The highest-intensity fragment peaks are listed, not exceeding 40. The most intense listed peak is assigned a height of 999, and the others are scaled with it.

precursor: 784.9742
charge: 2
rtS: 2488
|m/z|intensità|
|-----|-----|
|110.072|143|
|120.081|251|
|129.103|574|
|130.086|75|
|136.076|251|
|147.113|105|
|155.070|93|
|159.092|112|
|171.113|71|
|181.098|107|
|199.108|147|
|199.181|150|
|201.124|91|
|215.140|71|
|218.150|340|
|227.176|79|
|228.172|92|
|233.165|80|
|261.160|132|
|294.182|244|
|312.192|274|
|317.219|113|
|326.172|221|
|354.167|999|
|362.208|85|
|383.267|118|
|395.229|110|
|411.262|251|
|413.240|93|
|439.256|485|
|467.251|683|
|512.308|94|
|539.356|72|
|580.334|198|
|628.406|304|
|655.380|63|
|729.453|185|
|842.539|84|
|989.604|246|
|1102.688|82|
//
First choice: (-17.03)-QELLIFLTPTIVKA
Match probability: 99%
Formula: C76H125N15O20
Monoisotopic mass: 1567.9225 Da
Explained intensity: 78%
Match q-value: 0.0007
Source protein: Putative Type IV pili biogenesis protein PilQ (NITMOv2_1246, A0A0K2G9X9)
Residues: 643-656
Protein's organism: Nitrospira moscoviensis
Peaks accounted for:
218.150: y2
317.219: y3
628.406: y6
729.453: y7
842.539: y8
989.604: y9
1102.688: y10
354.167: b3
467.251: b4
580.334: b5
201.124: y2-NH3
326.172: a3
439.256: a4
171.113: TP-CO internal
181.098: TP-H2O internal
199.108: TP internal
199.181: LL-CO internal
215.140: LT internal
227.176: LL internal
228.172: VK internal
233.165: IF-CO internal
261.160: IF internal
294.182: LTP-H2O internal
312.192: LTP internal
362.208: FLT internal
411.262: PTIV internal
413.240: LTPT internal
539.356: PTIVK internal
120.081: F immonium

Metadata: The analysed material came from Nitrospira moscoviensis. Sample conditions: strain: M-1; genome: NZ_CP011801.1; material: cells; medium: NOB mineral salts medium with nitrite; setting: membrane bioreactor, steady state; extract: membrane protein fraction (DDM solubilised). The proteins underwent trypsin digestion. The peptides were measured on Q Exactive.